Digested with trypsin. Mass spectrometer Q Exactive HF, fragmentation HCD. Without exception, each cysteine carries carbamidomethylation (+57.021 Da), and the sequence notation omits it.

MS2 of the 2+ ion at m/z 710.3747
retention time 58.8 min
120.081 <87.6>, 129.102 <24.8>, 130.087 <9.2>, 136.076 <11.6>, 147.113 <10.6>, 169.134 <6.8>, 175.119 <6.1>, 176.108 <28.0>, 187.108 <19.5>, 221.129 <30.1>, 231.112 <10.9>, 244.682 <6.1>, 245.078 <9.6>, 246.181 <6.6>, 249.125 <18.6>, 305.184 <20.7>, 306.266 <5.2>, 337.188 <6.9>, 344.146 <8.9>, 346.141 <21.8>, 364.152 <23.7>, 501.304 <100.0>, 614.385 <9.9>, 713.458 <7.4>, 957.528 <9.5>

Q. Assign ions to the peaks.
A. 147.113 = y1 +K; 305.184 = y3 +SA; 501.304 = y5 +PV; 614.385 = y6 +I; 713.458 = y7 +V; 957.528 = y9 +DE; 249.125 = b2 +FT; 364.152 = b3 +D; 129.102 = y1-H2O; 130.087 = y1-NH3; 231.112 = b2-H2O; 346.141 = b3-H2O; 221.129 = a2; 187.108 = int VS; 245.078 = int DE; 344.146 = int VDE; 120.081 = immonium F

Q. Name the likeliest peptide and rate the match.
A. FTDVDEVIPVSAK [99%]

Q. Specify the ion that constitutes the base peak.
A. Identity of m/z 501.304: y5 - the last 5 residues (PVSAK), charge 1+.

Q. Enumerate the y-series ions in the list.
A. y1, y3, y5, y6, y7 and y9.

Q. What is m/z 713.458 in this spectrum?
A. Assignment for m/z 713.458: y7, i.e. the last 7 residues (VIPVSAK), charge 1+.

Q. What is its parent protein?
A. GTPase ERA-like, chloroplastic (At5g66470, Q8VZ74), residues 268 to 280; number of other genes with the same peptide: 3.